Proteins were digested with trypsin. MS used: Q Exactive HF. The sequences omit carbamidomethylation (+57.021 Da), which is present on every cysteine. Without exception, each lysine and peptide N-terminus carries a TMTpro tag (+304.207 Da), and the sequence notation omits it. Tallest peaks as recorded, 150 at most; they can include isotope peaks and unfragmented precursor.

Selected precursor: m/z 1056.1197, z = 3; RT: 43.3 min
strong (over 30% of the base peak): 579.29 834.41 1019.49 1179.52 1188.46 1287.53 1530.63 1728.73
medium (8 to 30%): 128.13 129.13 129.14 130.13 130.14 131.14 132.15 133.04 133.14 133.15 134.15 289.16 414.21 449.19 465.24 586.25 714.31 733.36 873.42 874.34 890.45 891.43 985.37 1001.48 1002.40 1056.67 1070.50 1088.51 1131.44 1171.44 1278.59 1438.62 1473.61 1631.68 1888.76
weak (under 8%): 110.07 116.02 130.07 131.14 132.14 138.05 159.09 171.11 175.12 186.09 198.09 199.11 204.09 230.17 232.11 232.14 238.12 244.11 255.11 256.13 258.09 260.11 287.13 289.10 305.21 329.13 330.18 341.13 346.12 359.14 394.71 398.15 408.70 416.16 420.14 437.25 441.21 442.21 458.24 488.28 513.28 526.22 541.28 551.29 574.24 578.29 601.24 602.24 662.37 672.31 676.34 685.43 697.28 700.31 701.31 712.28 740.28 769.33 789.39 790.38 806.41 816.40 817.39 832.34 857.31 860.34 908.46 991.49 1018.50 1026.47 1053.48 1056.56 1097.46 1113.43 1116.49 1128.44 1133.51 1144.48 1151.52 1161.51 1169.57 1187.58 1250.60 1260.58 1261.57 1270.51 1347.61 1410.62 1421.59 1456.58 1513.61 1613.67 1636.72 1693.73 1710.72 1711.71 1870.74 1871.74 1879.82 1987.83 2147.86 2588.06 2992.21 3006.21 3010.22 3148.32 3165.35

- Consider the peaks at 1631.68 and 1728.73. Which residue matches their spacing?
  The difference is 97.05, which corresponds to proline (P), residue mass 97.05.

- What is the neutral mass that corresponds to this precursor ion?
  The neutral mass is 3165.337 Da, from (m/z − 1.00728) × 3.

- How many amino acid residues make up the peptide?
  The peptide has 25 residues.

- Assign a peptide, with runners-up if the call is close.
  CNPGTGQCVCPTGWVGEQCQHCGGR
Match probability: 99%

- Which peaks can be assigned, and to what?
  175.12: y1, 232.14: y2, 289.16: y3, 449.19: y4, 586.25: y5, 714.31: y6, 874.34: y7, 1002.40: y8, 1131.44: y9, 1188.46: y10, 1287.53: y11, 1473.61: y12, 1530.63: y13, 1631.68: y14, 1728.73: y15, 1888.76: y16, 1987.83: y17, 2147.86: y18, 2588.06: y23, 465.24: b1, 579.29: b2, 676.34: b3, 733.36: b4, 834.41: b5, 891.43: b6, 1019.49: b7, 1179.52: b8, 1278.59: b9, 1438.62: b10, 1636.72: b12, 1693.73: b13, 1879.82: b14, 2992.21: b24, 697.28: y6-NH3, 857.31: y7-NH3, 985.37: y8-NH3, 1113.43: y9-H2O, 1171.44: y10-NH3, 1270.51: y11-NH3, 1456.58: y12-NH3, 1513.61: y13-NH3, 1613.67: y14-H2O, 1710.72: y15-H2O, 1711.71: y15-NH3, 1870.74: y16-H2O, 816.40: b5-H2O, 817.39: b5-NH3, 873.42: b6-H2O, 1001.48: b7-H2O, 1161.51: b8-H2O, 1260.58: b9-H2O, 1261.57: b9-NH3, 1421.59: b10-NH3, 437.25: a1, 551.29: a2, 806.41: a5, 991.49: a7, 1151.52: a8, 1250.60: a9, 1410.62: a10, 171.11: int. PT-CO, 186.09: int. GQ, 199.11: int. PT, 232.11: int. CV-CO, 238.12: int. PGT-H2O, 244.11: int. GW, 256.13: int. PGT, 258.09: int. CP, 260.11: int. CV, 287.13: int. TGQ, 289.10: int. QC, 341.13: int. CPT-H2O, 346.12: int. GQC, 359.14: int. CPT, 416.16: int. CPTG, 420.14: int. CVC, 441.21: int. PGTGQ, 442.21: int. PTGW, 541.28: int. PTGWV, 601.24: int. PGTGQC, 110.07: H immonium, 133.04: C(cam) immonium, 159.09: W immonium, 305.21: cleaved tag, 128.13: reporter ion, 129.13: reporter ion, 129.14: reporter ion, 130.13: reporter ion, 130.14: reporter ion, 131.14: reporter ion, 131.14: reporter ion, 132.14: reporter ion, 132.15: reporter ion, 133.14: reporter ion, 133.15: reporter ion, 134.15: reporter ion, 1871.74: y16-H2O 13C

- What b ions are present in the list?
  b1, b2, b3, b4, b5, b6, b7, b8, b9, b10, b12, b13, b14 and b24.

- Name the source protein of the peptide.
  Attractin (Atrn, Q99J86), residues 114 to 138.

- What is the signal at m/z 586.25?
  The peak at m/z 586.25 is assigned to y5, which represents the last 5 residues (HCGGR), charge 1+.